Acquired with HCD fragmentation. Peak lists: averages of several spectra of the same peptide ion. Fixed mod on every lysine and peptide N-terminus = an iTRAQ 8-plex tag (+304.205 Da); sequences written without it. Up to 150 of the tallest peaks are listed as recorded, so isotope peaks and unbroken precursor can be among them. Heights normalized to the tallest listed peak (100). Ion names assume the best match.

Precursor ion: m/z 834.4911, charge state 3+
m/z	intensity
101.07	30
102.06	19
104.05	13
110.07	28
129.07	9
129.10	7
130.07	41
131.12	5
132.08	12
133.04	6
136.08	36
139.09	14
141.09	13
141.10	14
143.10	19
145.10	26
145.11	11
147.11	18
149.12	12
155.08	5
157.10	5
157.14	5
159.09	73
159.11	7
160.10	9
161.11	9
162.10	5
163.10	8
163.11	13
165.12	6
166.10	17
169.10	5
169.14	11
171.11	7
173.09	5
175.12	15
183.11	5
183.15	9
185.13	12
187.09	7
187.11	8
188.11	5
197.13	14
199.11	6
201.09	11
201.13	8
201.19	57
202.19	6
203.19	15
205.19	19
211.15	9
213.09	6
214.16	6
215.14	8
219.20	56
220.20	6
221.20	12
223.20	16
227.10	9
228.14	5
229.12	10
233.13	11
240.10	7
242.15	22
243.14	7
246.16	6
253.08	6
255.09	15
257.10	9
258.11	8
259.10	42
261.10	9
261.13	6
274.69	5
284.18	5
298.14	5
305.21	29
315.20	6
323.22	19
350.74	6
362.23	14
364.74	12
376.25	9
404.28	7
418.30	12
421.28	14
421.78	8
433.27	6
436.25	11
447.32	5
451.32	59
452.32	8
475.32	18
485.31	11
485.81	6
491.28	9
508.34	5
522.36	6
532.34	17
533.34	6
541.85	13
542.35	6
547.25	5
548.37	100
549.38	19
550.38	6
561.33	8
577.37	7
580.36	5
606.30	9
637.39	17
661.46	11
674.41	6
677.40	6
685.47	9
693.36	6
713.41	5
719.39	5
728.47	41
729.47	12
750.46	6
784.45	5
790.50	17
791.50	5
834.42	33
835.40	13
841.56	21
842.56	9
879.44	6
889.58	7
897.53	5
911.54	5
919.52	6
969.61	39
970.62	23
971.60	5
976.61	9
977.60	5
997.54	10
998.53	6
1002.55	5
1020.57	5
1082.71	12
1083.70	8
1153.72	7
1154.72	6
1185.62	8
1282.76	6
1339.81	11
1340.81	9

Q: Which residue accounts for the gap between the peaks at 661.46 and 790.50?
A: The two peaks differ by 129.04; this matches glutamate (E), residue mass 129.04.

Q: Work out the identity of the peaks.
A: 101.07 -> Imm-Q, 102.06 -> Imm-E, 159.09 -> Imm-W, 160.10 -> Imm-W iso1, 240.10 -> int AEG-H2O, 258.11 -> int AEG, 274.69 -> y2 2+, 305.21 -> tag ion, 362.23 -> b1, 447.32 -> a2, 451.32 -> y1, 452.32 -> y1 iso1, 475.32 -> b2, 532.34 -> b3, 533.34 -> b3 iso1, 548.37 -> y2, 549.38 -> y2 iso1, 550.38 -> y2 iso2, 661.46 -> y3, 728.47 -> b5, 729.47 -> b5 iso1, 790.50 -> y4, 791.50 -> y4 iso1, 841.56 -> b6, 842.56 -> b6 iso1, 889.58 -> y5, 969.61 -> b7, 970.62 -> b7 iso1, 971.60 -> b7 iso2, 976.61 -> y6, 977.60 -> y6 iso1, 1082.71 -> b8, 1083.70 -> b8 iso1, 1153.72 -> b9, 1154.72 -> b9 iso1, 1282.76 -> b10, 1339.81 -> b11, 1340.81 -> b11 iso1

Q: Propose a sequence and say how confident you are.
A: GLGPVLQIAEGWSVELPK
Certainty: 99%

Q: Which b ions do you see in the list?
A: b1, b2, b3, b5, b6, b7, b8, b9, b10 and b11.